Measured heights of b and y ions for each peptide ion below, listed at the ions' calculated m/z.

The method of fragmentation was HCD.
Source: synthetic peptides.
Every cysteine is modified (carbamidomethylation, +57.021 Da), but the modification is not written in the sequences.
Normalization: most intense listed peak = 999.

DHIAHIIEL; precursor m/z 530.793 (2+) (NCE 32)
[
> 574.273: 999 <b5>
> 687.357: 470 <b6>
> 253.093: 335 <b2>
> 344.182: 330 <b6++>
> 287.640: 239 <b5++>
> 437.214: 195 <b4>
> 465.246: 165 <b8++>
> 132.102: 160 <y1>
> 366.177: 140 <b3>
> 800.441: 103 <b7>
> 400.724: 99 <b7++>
> 261.145: 72 <y2>
> 929.484: 42 <b8>
> 374.229: 27 <y3>
> 808.493: 25 <y7>
> 695.409: 18 <y6>
> 624.372: 18 <y5>
> 473.279: 6 <y8++>
]

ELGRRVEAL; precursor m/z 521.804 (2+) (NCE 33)
[
> 457.283: 999 <y8++>
> 420.738: 569 <b7++>
> 456.257: 454 <b4>
> 132.102: 267 <y1>
> 203.139: 247 <y2>
> 400.741: 244 <y7++>
> 306.682: 153 <b5++>
> 243.134: 86 <b2>
> 587.351: 75 <y5>
> 356.217: 74 <b6++>
> 800.474: 18 <y7>
> 372.230: 18 <y6++>
> 332.182: 16 <y3>
> 612.358: 11 <b5>
> 431.250: 9 <y4>
> 300.155: 7 <b3>
]

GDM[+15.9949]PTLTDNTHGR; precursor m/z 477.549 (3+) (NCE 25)
[
> 556.278: 999 <y10++>
> 320.091: 233 <b3>
> 800.365: 126 <y7>
> 507.752: 101 <y9++>
> 457.228: 100 <y8++>
> 913.449: 97 <y8>
> 400.686: 80 <y7++>
> 629.796: 66 <y11++>
> 584.290: 56 <y5>
> 699.317: 55 <y6>
> 369.199: 49 <y3>
> 1014.496: 43 <y9>
> 232.140: 34 <y2>
> 173.056: 30 <b2>
> 470.247: 29 <y4>
> 292.649: 26 <y5++>
> 350.162: 25 <y6++>
> 185.103: 11 <y3++>
> 175.119: 11 <y1>
> 235.627: 9 <y4++>
> 631.276: 6 <b6>
> 518.192: 6 <b5>
> 417.144: 5 <b4>
]

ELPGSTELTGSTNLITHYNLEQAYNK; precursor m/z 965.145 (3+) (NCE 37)
[
> 261.156: 999 <y2>
> 424.219: 679 <y3>
> 495.256: 574 <y4>
> 1380.654: 505 <y11>
> 979.484: 469 <y8>
> 1142.548: 462 <y9>
> 147.113: 433 <y1>
> 585.288: 363 <b6>
> 243.134: 359 <b2>
> 623.315: 319 <y5>
> 1279.607: 284 <y10>
> 752.357: 279 <y6>
> 640.307: 264 <y10++>
> 983.487: 163 <y17++>
> 1493.738: 159 <y12>
> 1034.011: 152 <y18++>
> 690.831: 88 <y11++>
> 1014.997: 88 <b19++>
> 1155.074: 82 <y20++>
> 911.460: 76 <y15++>
> 1090.553: 74 <y19++>
]

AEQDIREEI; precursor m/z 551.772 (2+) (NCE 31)
[
> 902.458: 999 <y7>
> 774.399: 770 <y6>
> 659.372: 676 <y5>
> 201.087: 498 <b2>
> 546.288: 328 <y4>
> 132.102: 191 <y1>
> 971.443: 141 <b8>
> 451.733: 80 <y7++>
> 842.400: 71 <b7>
> 444.173: 69 <b4>
> 713.358: 65 <b6>
> 329.146: 61 <b3>
> 1031.500: 33 <y8>
]

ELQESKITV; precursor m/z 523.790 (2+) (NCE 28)
[
> 219.134: 999 <y2>
> 676.388: 905 <y6>
> 547.345: 666 <y5>
> 804.446: 585 <y7>
> 118.086: 525 <y1>
> 402.727: 380 <y7++>
> 243.134: 312 <b2>
> 828.446: 290 <b7>
> 460.313: 225 <y4>
> 459.269: 145 <y8++>
> 929.494: 140 <b8>
> 371.193: 134 <b3>
> 715.362: 93 <b6>
> 332.218: 61 <y3>
> 500.235: 57 <b4>
> 465.251: 51 <b8++>
> 917.530: 15 <y8>
> 358.185: 9 <b6++>
> 414.727: 8 <b7++>
]

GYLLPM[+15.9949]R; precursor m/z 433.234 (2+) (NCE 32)
[
> 419.207: 999 <y3>
> 221.092: 718 <b2>
> 532.291: 428 <y4>
> 645.375: 387 <y5>
> 334.176: 303 <b3>
> 175.119: 209 <y1>
> 322.154: 22 <y2>
> 266.649: 10 <y4++>
]

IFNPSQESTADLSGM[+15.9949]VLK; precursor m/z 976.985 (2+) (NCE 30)
[
> 789.888: 999 <y15++>
> 1137.582: 769 <y11>
> 261.160: 752 <b2>
> 1266.625: 546 <y12>
> 1578.768: 417 <y15>
> 878.465: 383 <y8>
> 1050.550: 372 <y10>
> 650.354: 338 <y6>
> 375.203: 317 <b3>
> 949.502: 310 <y9>
> 763.438: 282 <y7>
> 147.113: 211 <y1>
> 1481.715: 201 <y14>
> 563.322: 119 <y5>
> 1394.683: 82 <y13>
> 260.197: 64 <y2>
]

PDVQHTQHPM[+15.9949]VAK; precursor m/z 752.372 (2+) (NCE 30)
[
> 561.307: 999 <y5>
> 213.087: 737 <b2>
> 943.438: 697 <b8>
> 646.332: 514 <y11++>
> 679.320: 501 <b12++>
> 1064.531: 496 <y9>
> 312.155: 457 <b3>
> 927.472: 453 <y8>
> 440.214: 416 <b4>
> 594.267: 356 <b10++>
> 643.801: 337 <b11++>
> 698.365: 179 <y6>
> 806.379: 154 <b7>
> 317.218: 145 <y3>
> 703.846: 139 <y12++>
> 577.273: 129 <b5>
> 218.150: 93 <y2>
]

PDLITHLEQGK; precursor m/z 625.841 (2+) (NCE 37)
[
> 213.087: 999 <b2>
> 326.171: 603 <b3>
> 812.426: 388 <y7>
> 574.320: 232 <y5>
> 711.378: 232 <y6>
> 461.235: 177 <y4>
> 204.134: 175 <y2>
> 925.510: 117 <y8>
> 332.193: 112 <y3>
> 1153.621: 88 <y10>
> 677.362: 79 <b6>
> 147.113: 77 <y1>
> 1038.594: 69 <y9>
> 356.193: 56 <y6++>
> 406.717: 52 <y7++>
> 439.255: 42 <b4>
> 790.446: 35 <b7>
> 919.488: 32 <b8>
> 519.801: 26 <y9++>
> 540.303: 25 <b5>
> 339.184: 21 <b6++>
> 577.314: 19 <y10++>
> 460.248: 18 <b8++>
> 395.727: 5 <b7++>
]

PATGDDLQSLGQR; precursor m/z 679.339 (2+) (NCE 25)
[
> 169.097: 999 <b2>
> 1189.581: 812 <y11>
> 688.374: 507 <y6>
> 560.315: 496 <y5>
> 595.294: 399 <y11++>
> 916.485: 388 <y8>
> 270.145: 385 <b3>
> 1088.533: 385 <y10>
> 360.199: 373 <y3>
> 801.458: 327 <y7>
> 442.193: 290 <b5>
> 1260.618: 288 <y12>
> 175.119: 261 <y1>
> 557.220: 187 <b6>
> 327.166: 148 <b4>
> 1031.512: 137 <y9>
> 473.283: 130 <y4>
]

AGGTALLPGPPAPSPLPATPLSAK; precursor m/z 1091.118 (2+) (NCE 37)
[
> 515.319: 999 <y5>
> 358.172: 717 <b5>
> 784.456: 653 <y8>
> 305.182: 506 <y3>
> 471.256: 453 <b6>
> 287.135: 437 <b4>
> 1178.678: 406 <y12>
> 722.414: 288 <y15++>
> 994.593: 218 <y10>
> 1443.821: 189 <y15>
> 147.113: 179 <y1>
> 1597.895: 170 <y17>
> 616.366: 163 <y6>
> 218.150: 161 <y2>
> 1346.768: 124 <y14>
> 1249.715: 65 <y13>
> 418.266: 64 <y4>
> 186.087: 61 <b3>
> 584.340: 55 <b7>
> 1081.625: 53 <y11>
> 1500.842: 52 <y16>
> 129.066: 32 <b2>
> 589.843: 27 <y12++>
> 799.451: 26 <y17++>
> 687.404: 25 <y7>
> 897.540: 23 <y9>
> 1055.599: 15 <y23++>
> 673.888: 10 <y14++>
> 738.414: 9 <b9>
> 750.925: 9 <y16++>
> 681.393: 7 <b8>
> 855.993: 6 <y18++>
]

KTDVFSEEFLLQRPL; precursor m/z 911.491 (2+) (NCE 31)
[
> 886.551: 999 <y7>
> 345.177: 953 <b3>
> 626.398: 743 <y5>
> 229.155: 587 <y2>
> 513.314: 550 <y4>
> 739.482: 534 <y6>
> 385.256: 399 <y3>
> 230.150: 371 <b2>
> 444.245: 334 <b4>
> 591.314: 180 <b5>
]